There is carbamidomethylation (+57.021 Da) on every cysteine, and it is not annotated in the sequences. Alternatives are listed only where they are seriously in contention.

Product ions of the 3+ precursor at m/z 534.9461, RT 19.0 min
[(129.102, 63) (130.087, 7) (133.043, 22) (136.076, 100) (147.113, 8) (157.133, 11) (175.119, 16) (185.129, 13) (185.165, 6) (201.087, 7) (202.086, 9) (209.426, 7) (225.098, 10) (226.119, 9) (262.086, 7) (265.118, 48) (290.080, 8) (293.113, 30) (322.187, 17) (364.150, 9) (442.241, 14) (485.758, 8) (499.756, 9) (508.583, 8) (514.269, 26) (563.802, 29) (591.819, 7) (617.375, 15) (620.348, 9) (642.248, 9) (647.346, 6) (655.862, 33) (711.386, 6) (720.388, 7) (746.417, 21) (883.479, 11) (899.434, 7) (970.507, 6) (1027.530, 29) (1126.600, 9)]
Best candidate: unidentified

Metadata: This sample is of Ursus arctos arctos origin. Sample details: material: blood plasma (EDTA); extract: 50K MWCO filter permeate. Proteins were cut into peptides with trypsin. The measurements used Q Exactive HF as the mass spectrometer and HCD for fragmentation.